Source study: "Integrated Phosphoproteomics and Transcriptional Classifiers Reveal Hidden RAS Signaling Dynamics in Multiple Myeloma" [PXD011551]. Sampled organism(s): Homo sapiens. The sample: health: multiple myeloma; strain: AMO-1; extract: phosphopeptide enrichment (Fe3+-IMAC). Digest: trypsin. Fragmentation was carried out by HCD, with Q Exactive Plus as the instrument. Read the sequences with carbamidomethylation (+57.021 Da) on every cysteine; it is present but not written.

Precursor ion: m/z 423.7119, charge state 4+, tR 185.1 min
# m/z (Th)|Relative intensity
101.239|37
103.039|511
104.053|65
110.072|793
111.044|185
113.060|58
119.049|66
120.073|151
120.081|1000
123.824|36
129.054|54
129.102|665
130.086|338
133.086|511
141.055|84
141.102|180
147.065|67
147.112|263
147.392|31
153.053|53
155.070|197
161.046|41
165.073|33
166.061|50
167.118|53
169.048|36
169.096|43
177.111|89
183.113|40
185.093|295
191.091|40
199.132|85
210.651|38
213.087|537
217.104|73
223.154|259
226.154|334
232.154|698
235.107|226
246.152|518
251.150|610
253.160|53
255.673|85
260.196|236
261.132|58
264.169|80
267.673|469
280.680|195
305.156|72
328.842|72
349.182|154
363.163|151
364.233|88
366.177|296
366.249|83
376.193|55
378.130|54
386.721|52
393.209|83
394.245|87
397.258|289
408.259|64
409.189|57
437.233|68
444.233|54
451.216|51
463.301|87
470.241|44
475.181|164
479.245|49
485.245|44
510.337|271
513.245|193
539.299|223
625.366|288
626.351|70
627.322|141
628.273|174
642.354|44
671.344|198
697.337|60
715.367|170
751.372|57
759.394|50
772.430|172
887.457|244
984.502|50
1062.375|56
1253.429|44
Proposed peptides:
1. APKIS[Phospho]MPDFDLHLK - high, 99%
Mods: phosphorylation on S5 | Monoisotopic mass: 1690.8154 Da | Matched intensity: 40% | Residues whose order the peaks leave open: A1-P2, K3-M6
Peak assignments:
  104.05 immonium M
  110.07 immonium H
  120.08 immonium F
  129.10 y1-H2O
  130.09 y1-NH3
  141.10 a2
  147.11 y1
  169.10 b2
  199.13 y3++
  255.67 y4++
  260.20 y2
  328.84 y8+++
  364.23 internal LHL
  366.18 internal DLH
  378.13 internal DFD
  386.72 y6++
  397.26 y3
  444.23 y7++
  475.18 internal PDFD
  485.25 b9-H3PO4++
  510.34 y4
  513.25 internal FDLH
  625.37 y5
  772.43 y6
  887.46 y7
  984.50 y8